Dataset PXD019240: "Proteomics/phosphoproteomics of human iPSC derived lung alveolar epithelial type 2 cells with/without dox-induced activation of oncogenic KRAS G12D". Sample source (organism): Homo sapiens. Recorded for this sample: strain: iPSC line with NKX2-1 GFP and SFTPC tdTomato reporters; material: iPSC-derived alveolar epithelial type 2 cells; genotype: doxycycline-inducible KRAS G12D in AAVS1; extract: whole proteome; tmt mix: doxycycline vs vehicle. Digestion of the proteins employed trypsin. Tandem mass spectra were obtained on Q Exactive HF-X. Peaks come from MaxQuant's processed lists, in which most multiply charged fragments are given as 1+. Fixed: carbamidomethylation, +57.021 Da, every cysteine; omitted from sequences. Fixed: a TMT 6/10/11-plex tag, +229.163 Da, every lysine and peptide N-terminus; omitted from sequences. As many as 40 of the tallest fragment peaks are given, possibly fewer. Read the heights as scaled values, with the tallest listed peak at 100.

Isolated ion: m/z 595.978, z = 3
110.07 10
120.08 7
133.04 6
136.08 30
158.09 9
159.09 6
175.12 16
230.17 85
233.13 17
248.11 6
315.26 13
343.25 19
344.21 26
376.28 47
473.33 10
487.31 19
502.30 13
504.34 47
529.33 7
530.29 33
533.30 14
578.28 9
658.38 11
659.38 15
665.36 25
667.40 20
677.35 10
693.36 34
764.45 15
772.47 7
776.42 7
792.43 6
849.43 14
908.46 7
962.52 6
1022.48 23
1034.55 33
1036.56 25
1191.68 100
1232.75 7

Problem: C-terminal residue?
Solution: K = lysine.

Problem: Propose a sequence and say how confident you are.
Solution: NWYVDDPYQK (confidence 99%)

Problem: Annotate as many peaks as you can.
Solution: 230.17 = intact tag; 376.28 = y1; 504.34 = y2; 693.36 = b3; 530.29 = b2; 136.08 = imm(Y); 344.21 = b1; 665.36 = a3; 1022.48 = b6; 667.40 = y3; 487.31 = y2-NH3; 764.45 = y4; 502.30 = a2; 792.43 = b4; 159.09 = imm(W)

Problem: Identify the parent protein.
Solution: Large ribosomal subunit protein bL35m (MRPL35, Q9NZE8), residues 170 to 179.

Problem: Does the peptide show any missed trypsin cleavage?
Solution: No missed sites.